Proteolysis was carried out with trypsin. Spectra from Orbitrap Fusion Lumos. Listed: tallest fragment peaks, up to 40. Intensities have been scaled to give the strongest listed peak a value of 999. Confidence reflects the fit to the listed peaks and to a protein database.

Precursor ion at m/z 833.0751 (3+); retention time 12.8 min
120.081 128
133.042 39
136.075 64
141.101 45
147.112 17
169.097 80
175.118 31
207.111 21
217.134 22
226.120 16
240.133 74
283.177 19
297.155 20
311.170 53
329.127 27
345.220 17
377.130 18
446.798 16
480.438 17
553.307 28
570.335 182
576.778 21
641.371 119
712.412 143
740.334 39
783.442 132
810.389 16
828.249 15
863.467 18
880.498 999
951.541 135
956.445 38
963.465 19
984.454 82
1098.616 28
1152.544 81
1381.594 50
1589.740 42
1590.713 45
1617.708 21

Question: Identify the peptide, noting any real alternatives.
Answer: GTYDFRPFPAC[+57.0215]SFAPAAAPQAVR (99%)

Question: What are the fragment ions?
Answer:
ion	m/z
y9	880.50
y5	570.34
y7	712.41
y10	951.54
y8	783.44
imm(F)	120.08
y6	641.37
b8	984.45
b10	1152.54
int(PA)	169.10
int(APA)	240.13
imm(Y)	136.08
int(APAA)	311.17
b12-H2O	1381.59
int(PA-CO)	141.10
b6	740.33
imm(C(cam))	133.04
y1	175.12
y5-NH3	553.31
int(PAC[+57.0215])	329.13
b10^2	576.78
b14	1617.71
int(APQ)	297.16
y9-NH3	863.47
y3	345.22
int(PQ)	226.12

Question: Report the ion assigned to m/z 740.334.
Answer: The ion at m/z 740.334 is b6, corresponding to the first 6 residues (GTYDFR), charge 1+.

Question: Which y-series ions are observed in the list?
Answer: y1, y3, y5, y6, y7, y8, y9 and y10.

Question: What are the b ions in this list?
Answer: b6, b8, b10 and b14.

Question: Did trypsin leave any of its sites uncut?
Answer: The peptide contains none.